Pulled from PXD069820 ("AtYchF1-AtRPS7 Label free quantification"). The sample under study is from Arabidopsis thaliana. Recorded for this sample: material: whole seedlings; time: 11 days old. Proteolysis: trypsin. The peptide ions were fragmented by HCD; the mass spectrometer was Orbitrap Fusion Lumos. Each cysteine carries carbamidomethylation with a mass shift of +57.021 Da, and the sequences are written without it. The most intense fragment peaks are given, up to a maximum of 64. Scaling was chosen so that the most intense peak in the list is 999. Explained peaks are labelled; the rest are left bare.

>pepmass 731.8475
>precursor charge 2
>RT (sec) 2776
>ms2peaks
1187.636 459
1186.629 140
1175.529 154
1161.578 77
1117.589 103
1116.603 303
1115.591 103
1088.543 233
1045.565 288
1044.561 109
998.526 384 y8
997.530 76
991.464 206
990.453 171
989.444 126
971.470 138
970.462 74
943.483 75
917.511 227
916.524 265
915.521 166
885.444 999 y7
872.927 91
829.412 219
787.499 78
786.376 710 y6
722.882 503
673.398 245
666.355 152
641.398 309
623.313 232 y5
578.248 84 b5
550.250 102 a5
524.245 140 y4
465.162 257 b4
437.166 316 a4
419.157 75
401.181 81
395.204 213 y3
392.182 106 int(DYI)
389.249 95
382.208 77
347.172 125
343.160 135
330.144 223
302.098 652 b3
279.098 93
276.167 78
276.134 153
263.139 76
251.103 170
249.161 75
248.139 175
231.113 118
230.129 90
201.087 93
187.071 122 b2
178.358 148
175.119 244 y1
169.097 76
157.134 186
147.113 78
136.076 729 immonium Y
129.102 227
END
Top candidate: ADDYIVYVEGYR
Posterior probability: 99%
Runners-up: nothing close
Molecular formula: C67H95N15O22
Backbone bonds with an ion: 9 of 11
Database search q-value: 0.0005
Neutral mass: 1461.680 Da
Cleavage: one end was not made by the enzyme
Residues whose order the peaks leave open: A1-D2, G10-Y11